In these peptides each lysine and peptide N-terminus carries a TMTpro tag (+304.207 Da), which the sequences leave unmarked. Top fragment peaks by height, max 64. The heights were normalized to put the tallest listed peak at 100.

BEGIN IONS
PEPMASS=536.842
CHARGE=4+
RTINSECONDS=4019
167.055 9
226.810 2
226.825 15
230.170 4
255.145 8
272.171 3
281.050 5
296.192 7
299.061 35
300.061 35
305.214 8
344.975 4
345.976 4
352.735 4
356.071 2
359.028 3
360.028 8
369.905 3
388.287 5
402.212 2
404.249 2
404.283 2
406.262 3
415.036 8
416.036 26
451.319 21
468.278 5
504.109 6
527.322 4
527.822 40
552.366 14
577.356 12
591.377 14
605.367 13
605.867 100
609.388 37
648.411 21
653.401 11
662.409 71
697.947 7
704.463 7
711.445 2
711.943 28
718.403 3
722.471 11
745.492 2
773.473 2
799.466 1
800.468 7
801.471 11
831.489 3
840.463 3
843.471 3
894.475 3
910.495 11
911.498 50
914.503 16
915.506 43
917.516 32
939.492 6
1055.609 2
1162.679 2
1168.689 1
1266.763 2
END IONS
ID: TTDKVGLVIGTK (99%)
Modified residues: only the fixed ones
Formula: C78[13C]21H173N17[15N]6O27
Calculated mass: 2143.3398 Da
Share of listed intensity explained: 46%
Bond coverage: 9 of 11
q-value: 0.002
Protein's organism: Bdellovibrio bacteriovorus
Order not fixed by the main ion series: T2-K4
Explained peaks:
605.867,b6++
662.409,b7++
527.822,b4++
609.388,y3
711.943,b8++
451.319,y1
591.377,y3-H2O
552.366,y2
577.356,b5++
653.401,b7-H2O++
722.471,y4
305.214,intact tag
296.192,y3-H2O++
704.463,y4-H2O
352.735,y4-H2O++
406.262,b1

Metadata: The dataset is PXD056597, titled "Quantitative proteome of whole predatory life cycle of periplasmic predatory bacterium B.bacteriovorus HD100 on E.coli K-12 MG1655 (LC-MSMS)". The sample was prepared from Bdellovibrio bacteriovorus HD100. The protease used was trypsin. The instrument was Orbitrap Fusion Lumos.